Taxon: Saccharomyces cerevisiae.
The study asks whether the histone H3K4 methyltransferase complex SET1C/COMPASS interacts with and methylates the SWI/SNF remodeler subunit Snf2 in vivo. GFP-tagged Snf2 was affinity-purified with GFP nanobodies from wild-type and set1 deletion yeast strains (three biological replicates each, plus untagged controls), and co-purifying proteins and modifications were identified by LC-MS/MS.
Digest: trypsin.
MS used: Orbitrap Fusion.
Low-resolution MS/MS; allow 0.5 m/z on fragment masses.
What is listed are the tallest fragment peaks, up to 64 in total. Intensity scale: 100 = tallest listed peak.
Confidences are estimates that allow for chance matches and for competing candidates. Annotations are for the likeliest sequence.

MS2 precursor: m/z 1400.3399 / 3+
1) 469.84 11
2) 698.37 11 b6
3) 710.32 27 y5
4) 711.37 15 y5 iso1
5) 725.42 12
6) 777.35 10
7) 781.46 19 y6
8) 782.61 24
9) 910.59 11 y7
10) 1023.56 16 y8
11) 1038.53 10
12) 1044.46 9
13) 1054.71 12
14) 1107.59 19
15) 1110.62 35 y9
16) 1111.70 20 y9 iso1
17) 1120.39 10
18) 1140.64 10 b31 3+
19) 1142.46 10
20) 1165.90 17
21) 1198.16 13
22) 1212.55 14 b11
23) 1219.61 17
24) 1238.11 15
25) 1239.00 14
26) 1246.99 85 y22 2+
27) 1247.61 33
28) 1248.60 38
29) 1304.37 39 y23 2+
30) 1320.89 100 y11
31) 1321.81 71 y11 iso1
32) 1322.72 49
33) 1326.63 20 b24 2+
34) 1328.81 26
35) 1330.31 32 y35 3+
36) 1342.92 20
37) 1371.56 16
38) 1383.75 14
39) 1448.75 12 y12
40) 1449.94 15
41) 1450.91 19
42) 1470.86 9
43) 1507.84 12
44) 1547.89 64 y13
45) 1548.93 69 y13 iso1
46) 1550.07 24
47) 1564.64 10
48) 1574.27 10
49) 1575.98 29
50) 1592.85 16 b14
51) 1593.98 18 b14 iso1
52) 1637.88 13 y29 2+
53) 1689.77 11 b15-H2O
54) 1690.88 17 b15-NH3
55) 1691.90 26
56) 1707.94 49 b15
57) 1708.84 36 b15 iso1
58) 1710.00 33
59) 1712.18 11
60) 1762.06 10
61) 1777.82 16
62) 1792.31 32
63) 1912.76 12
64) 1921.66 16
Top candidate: NPFNKPNIETGENHN(+0.98)GQSISNENDVKPISIEAPQFYR - possible, 40% or NPFNKPNIETGENHNGQSISNEN(+0.98)DVKPISIEAPQFYR - unlikely, 15% or NPFNKPNIETGENHNGQSISN(+0.98)ENDVKPISIEAPQFYR - unlikely, 10% or NPFNKPNIETGENHNGQ(+0.98)SISNENDVKPISIEAPQFYR - unlikely, 5% or other - unlikely, 30%
The doubt is over which residue is modified.